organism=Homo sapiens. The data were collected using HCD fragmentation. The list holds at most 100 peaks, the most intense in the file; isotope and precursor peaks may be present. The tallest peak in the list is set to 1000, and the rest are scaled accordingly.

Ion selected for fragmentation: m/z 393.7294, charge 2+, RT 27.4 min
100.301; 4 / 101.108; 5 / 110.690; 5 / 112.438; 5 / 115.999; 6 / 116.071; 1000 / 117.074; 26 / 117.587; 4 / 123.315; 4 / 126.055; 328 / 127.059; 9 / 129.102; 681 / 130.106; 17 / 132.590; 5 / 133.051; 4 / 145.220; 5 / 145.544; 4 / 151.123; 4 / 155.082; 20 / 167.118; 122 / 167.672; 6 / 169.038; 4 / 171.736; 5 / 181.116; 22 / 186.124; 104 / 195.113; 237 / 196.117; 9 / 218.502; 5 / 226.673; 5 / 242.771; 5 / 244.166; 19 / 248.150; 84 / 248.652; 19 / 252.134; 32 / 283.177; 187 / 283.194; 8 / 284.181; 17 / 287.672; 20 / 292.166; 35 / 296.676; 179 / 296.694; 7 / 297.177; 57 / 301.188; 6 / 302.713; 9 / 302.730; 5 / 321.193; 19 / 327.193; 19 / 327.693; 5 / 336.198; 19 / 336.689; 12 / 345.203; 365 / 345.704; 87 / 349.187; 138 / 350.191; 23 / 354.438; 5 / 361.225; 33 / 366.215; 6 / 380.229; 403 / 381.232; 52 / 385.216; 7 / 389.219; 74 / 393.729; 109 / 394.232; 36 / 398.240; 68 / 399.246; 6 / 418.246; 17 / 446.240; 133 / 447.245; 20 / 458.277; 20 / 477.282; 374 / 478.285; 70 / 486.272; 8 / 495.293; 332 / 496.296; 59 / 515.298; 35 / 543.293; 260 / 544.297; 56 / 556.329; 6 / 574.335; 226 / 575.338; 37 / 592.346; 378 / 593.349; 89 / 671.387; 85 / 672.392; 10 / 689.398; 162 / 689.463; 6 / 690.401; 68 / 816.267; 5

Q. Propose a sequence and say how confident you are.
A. PPPPPGKP (99%)

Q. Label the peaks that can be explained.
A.
ion	m/z
K immonium	101.108
y1	116.071
y1+i	117.074
PG internal	155.082
a2	167.118
GK internal	186.124
b2	195.113
b2+i	196.117
y2	244.166
y5^2	248.150
y5^2+i	248.652
PPG internal	252.134
y3-18	283.177
y3-18+i	284.181
b3	292.166
y6^2	296.676
y6^2+i	297.177
y3	301.188
b7-18^2	327.193
b7-18^2+i	327.693
b7^2	336.198
y7-17^2	336.689
y7^2	345.203
y7^2+i	345.704
PPPG internal	349.187
PPPG internal+i	350.191
a4	361.225
y4-18	380.229
y4-18+i	381.232
precursor-17^2	385.216
b4	389.219
precursor^2	393.729
precursor^2+i	394.232
y4	398.240
y4+i	399.246
PPPPG internal	446.240
PPPPG internal+i	447.245
a5	458.277
PPPGK internal	477.282
PPPGK internal+i	478.285
b5	486.272
y5	495.293
y5+i	496.296
a6	515.298
b6	543.293
b6+i	544.297
PPPPGK internal	574.335
PPPPGK internal+i	575.338
y6	592.346
y6+i	593.349
b7	671.387
b7+i	672.392
y7	689.398
y7+i	690.401

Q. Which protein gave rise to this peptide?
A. Basic salivary proline-rich protein 2 (PRB2, P02812), residues 71 to 78 (not unique: other genes encoding it, 3).

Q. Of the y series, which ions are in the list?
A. y1, y2, y3, y4, y5, y6 and y7.

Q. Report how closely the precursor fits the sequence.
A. The error is +0.9 ppm, given a calculated m/z of 393.7291.